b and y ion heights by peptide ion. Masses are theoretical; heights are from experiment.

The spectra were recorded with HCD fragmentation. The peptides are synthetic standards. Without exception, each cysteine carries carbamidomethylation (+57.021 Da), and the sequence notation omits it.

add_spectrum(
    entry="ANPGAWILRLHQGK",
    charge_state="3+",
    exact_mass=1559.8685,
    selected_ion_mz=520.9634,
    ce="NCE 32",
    data=[
    (147.113,7,"y1"),
    (186.087,24,"b2"),
    (204.134,6,"y2"),
    (332.193,8,"y3"),
    (469.252,6,"y4"),
    (482.806,5,"y8++"),
    (575.846,12,"y9++"),
    (582.336,5,"y5"),
    (611.364,14,"y10++"),
    (615.349,5,"b11++"),
    (639.875,44,"y11++"),
    (688.401,100,"y12++"),
    (738.437,2,"y6"),
    (851.521,7,"y7"),
    (964.605,7,"y8"),
    (1150.684,2,"y9")
]
)

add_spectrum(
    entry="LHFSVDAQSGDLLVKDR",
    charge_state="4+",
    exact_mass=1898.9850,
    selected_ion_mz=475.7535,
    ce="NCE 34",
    data=[
    (175.119,53,"y1"),
    (243.129,15,"b4++"),
    (251.150,77,"b2"),
    (259.158,5,"y4++"),
    (290.146,19,"y2"),
    (315.700,13,"y5++"),
    (350.177,7,"b6++"),
    (372.242,34,"y6++"),
    (385.695,9,"b7++"),
    (398.219,38,"b3"),
    (401.223,4,"y11+++"),
    (418.241,63,"y3"),
    (429.756,9,"y7++"),
    (458.267,42,"y8++"),
    (485.251,34,"b4"),
    (501.783,94,"y9++"),
    (517.309,100,"y4"),
    (584.319,15,"b5"),
    (596.308,6,"y16+++"),
    (601.330,8,"y11++"),
    (630.393,82,"y5"),
    (699.346,52,"b6"),
    (743.477,27,"y6"),
    (770.383,14,"b7"),
    (858.504,11,"y7"),
    (915.526,12,"y8"),
    (1002.558,12,"y9")
]
)

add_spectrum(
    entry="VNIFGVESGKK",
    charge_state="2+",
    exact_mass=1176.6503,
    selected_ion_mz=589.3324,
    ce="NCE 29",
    data=[
    (147.113,3,"y1"),
    (214.119,100,"b2"),
    (275.208,2,"y2"),
    (327.203,26,"b3"),
    (332.229,3,"y3"),
    (419.261,10,"y4"),
    (426.235,4,"y8++"),
    (474.271,1,"b4"),
    (482.777,13,"y9++"),
    (531.293,4,"b5"),
    (539.798,15,"y10++"),
    (548.304,10,"y5"),
    (630.361,1,"b6"),
    (647.372,7,"y6"),
    (704.394,64,"y7"),
    (759.404,1,"b7"),
    (846.436,1,"b8"),
    (851.462,93,"y8"),
    (964.546,37,"y9"),
    (1031.552,1,"b10"),
    (1078.589,8,"y10")
]
)

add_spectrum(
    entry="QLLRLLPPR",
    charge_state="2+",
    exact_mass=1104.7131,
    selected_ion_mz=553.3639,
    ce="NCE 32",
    data=[
    (175.119,70,"y1"),
    (242.150,14,"b2"),
    (272.172,10,"y2"),
    (312.713,5,"b5++"),
    (369.224,95,"y3"),
    (417.782,8,"b7++"),
    (432.793,6,"y7++"),
    (482.309,28,"y4"),
    (489.335,7,"y8++"),
    (511.335,14,"b4"),
    (595.393,34,"y5"),
    (624.419,11,"b5"),
    (737.503,100,"b6"),
    (834.556,6,"b7"),
    (931.609,22,"b8")
]
)

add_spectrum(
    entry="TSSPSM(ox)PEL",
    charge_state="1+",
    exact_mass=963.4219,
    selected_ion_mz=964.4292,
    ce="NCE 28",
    data=[
    (276.119,1,"b3"),
    (358.197,50,"y3"),
    (373.172,2,"b4"),
    (460.204,5,"b5"),
    (505.233,23,"y4"),
    (592.265,2,"y5"),
    (607.239,44,"b6"),
    (689.317,100,"y6"),
    (704.292,1,"b7"),
    (776.349,39,"y7"),
    (833.335,9,"b8"),
    (863.382,1,"y8")
]
)

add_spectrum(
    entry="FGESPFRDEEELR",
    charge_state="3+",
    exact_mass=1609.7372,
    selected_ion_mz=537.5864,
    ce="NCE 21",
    data=[
    (175.119,1,"y1"),
    (205.097,46,"b2"),
    (273.648,1,"y4++"),
    (288.203,9,"y2"),
    (334.140,21,"b3"),
    (411.201,2,"b7++"),
    (417.246,2,"y3"),
    (421.172,13,"b4"),
    (468.714,1,"b8++"),
    (473.733,3,"y7++"),
    (518.225,2,"b5"),
    (533.235,4,"b9++"),
    (546.288,3,"y4"),
    (547.267,4,"y8++"),
    (595.794,70,"y9++"),
    (597.757,2,"b10++"),
    (639.310,73,"y10++"),
    (662.278,3,"b11++"),
    (665.293,1,"b6"),
    (675.331,1,"y5"),
    (703.831,67,"y11++"),
    (732.342,100,"y12++"),
    (790.358,1,"y6")
]
)

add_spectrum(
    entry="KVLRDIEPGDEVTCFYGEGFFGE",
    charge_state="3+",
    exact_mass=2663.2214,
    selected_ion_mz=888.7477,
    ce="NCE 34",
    data=[
    (148.060,74,"y1"),
    (205.082,100,"y2"),
    (306.695,4,"b5++"),
    (352.150,51,"y3"),
    (363.237,3,"b6++"),
    (427.758,12,"b7++"),
    (476.285,3,"b8++"),
    (497.356,4,"b4"),
    (499.219,6,"y4"),
    (556.240,2,"y5"),
    (562.309,9,"b10++"),
    (612.383,10,"b5"),
    (626.830,29,"b11++"),
    (676.364,17,"b12++"),
    (725.467,10,"b6"),
    (726.888,12,"b13++"),
    (742.304,5,"y7"),
    (806.904,19,"b14++"),
    (854.509,54,"b7"),
    (880.438,22,"b15++"),
    (905.368,3,"y8"),
    (961.969,11,"b16++"),
    (990.480,7,"b17++"),
    (1083.512,11,"b19++"),
    (1123.611,10,"b10"),
    (1157.046,5,"b20++"),
    (1252.653,7,"b11"),
    (1351.722,3,"b12")
]
)

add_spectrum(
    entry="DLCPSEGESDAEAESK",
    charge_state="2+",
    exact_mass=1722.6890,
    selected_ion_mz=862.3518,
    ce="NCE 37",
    data=[
    (147.113,45,"y1"),
    (229.118,80,"b2"),
    (234.145,87,"y2"),
    (363.187,29,"y3"),
    (389.149,61,"b3"),
    (434.225,90,"y4"),
    (563.267,33,"y5"),
    (634.304,62,"y6"),
    (668.281,32,"y13++"),
    (702.276,39,"b6"),
    (749.331,24,"y7"),
    (836.363,64,"y8"),
    (965.406,34,"y9"),
    (1022.427,51,"y10"),
    (1151.470,46,"y11"),
    (1238.502,38,"y12"),
    (1335.555,100,"y13")
]
)

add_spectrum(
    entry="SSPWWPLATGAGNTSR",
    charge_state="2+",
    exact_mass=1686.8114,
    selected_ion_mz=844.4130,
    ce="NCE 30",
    data=[
    (175.119,2,"y1"),
    (272.124,2,"b3"),
    (458.203,10,"b4"),
    (522.775,3,"y11++"),
    (534.263,2,"y5"),
    (605.300,2,"y6"),
    (615.815,10,"y12++"),
    (644.283,7,"b5"),
    (662.322,5,"y7"),
    (757.381,11,"y14++"),
    (763.369,9,"y8"),
    (834.406,7,"y9"),
    (925.457,1,"b8"),
    (947.490,5,"y10"),
    (1044.543,100,"y11"),
    (1230.623,13,"y12"),
    (1416.702,1,"y13")
]
)

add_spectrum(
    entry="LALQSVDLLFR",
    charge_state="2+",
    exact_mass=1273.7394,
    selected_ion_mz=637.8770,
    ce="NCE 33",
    data=[
    (175.119,13,"y1"),
    (185.128,53,"b2"),
    (298.213,13,"b3"),
    (322.187,14,"y2"),
    (426.271,3,"b4"),
    (435.271,11,"y3"),
    (489.274,4,"y8++"),
    (513.303,1,"b5"),
    (545.816,2,"y9++"),
    (548.355,21,"y4"),
    (663.382,28,"y5"),
    (762.451,21,"y6"),
    (849.483,100,"y7"),
    (977.541,50,"y8"),
    (1090.625,21,"y9"),
    (1161.663,9,"y10")
]
)

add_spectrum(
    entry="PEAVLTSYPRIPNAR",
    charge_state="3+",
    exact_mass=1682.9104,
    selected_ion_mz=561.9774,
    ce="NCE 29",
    data=[
    (175.119,2,"y1"),
    (227.103,22,"b2"),
    (246.156,1,"y2"),
    (298.140,15,"b3"),
    (397.208,6,"b4"),
    (412.248,1,"y7++"),
    (457.252,1,"y4"),
    (493.780,2,"y8++"),
    (510.292,1,"b5"),
    (537.296,5,"y9++"),
    (570.336,1,"y5"),
    (587.820,20,"y10++"),
    (611.340,2,"b6"),
    (614.340,1,"b11++"),
    (644.362,41,"y11++"),
    (693.896,28,"y12++"),
    (719.888,1,"b13++"),
    (729.415,100,"y13++"),
    (793.936,54,"y14++"),
    (823.490,1,"y7"),
    (1114.589,1,"b10")
]
)

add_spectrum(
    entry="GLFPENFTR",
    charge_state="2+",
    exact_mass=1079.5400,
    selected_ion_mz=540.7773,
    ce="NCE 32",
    data=[
    (171.113,11,"b2"),
    (175.119,5,"y1"),
    (276.167,2,"y2"),
    (318.181,5,"b3"),
    (382.190,79,"y6++"),
    (415.234,1,"b4"),
    (423.235,3,"y3"),
    (455.725,21,"y7++"),
    (537.278,16,"y4"),
    (666.321,16,"y5"),
    (763.373,100,"y6"),
    (910.442,11,"y7")
]
)

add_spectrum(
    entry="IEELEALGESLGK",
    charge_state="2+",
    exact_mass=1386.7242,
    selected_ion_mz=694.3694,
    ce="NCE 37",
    data=[
    (147.113,6,"y1"),
    (204.134,29,"y2"),
    (243.134,100,"b2"),
    (317.218,15,"y3"),
    (372.177,48,"b3"),
    (404.250,36,"y4"),
    (485.261,3,"b4"),
    (533.293,9,"y5"),
    (590.314,47,"y6"),
    (614.303,2,"b5"),
    (703.398,27,"y7"),
    (774.436,29,"y8"),
    (903.478,20,"y9"),
    (1016.562,10,"y10"),
    (1145.605,9,"y11"),
    (1274.647,4,"y12")
]
)

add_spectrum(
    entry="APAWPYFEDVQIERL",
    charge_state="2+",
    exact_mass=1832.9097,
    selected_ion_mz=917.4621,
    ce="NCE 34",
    data=[
    (132.102,1,"y1"),
    (169.097,28,"b2"),
    (240.134,36,"b3"),
    (288.203,6,"y2"),
    (417.246,2,"y3"),
    (426.214,11,"b4"),
    (523.266,1,"b5"),
    (530.330,3,"y4"),
    (658.388,4,"y5"),
    (704.859,4,"y11++"),
    (757.457,20,"y6"),
    (797.899,2,"y12++"),
    (872.484,8,"y7"),
    (1001.526,8,"y8"),
    (1148.595,16,"y9"),
    (1311.658,14,"y10"),
    (1408.711,100,"y11"),
    (1594.790,4,"y12"),
    (1665.827,5,"y13")
]
)